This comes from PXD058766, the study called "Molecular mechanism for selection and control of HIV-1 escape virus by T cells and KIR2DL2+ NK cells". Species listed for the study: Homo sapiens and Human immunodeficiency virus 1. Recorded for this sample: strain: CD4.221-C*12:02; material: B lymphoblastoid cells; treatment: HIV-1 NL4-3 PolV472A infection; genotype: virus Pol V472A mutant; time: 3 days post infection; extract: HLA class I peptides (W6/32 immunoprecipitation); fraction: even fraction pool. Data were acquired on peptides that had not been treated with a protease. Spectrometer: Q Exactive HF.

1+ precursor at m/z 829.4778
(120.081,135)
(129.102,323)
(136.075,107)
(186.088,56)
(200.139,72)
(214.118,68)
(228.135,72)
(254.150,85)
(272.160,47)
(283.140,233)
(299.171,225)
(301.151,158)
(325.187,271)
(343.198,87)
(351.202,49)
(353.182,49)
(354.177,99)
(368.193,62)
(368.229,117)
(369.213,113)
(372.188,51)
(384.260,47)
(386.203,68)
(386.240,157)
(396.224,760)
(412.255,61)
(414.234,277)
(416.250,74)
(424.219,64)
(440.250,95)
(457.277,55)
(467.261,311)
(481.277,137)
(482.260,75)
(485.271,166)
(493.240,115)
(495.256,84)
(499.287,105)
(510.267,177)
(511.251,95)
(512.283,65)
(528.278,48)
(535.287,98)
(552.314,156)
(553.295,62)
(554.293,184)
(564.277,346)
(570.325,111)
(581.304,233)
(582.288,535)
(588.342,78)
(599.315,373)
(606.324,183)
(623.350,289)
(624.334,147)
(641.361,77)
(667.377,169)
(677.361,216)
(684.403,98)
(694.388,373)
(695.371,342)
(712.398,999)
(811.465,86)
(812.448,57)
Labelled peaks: 416.250 (y4); 214.118 (b3); 301.151 (b4); 414.234 (b5); 485.271 (b6); 599.315 (b7); 712.398 (b8); 283.140 (b4-H2O); 396.224 (b5-H2O); 467.261 (b6-H2O); 581.304 (b7-H2O); 582.288 (b7-NH3); 694.388 (b8-H2O); 695.371 (b8-NH3); 386.240 (a5); 457.277 (a6); 684.403 (a8); 811.465 (precursor-H2O); 812.448 (precursor-NH3); 186.088 (int AN); 200.139 (int NI-CO); 228.135 (int NI); 254.150 (int ASI-H2O); 272.160 (int ASI); 299.171 (int IAN); 343.198 (int AASI); 386.203 (int SIAN); 412.255 (int IANI)
Peptide matches: {"AAASIANIV": "99%"}
PTMs: none; Calculated mass: 828.4705 Da; From protein: T-complex protein 1 subunit alpha (TCP1, P17987); Neutral mass: 828.471 Da; Residues whose order the peaks leave open: none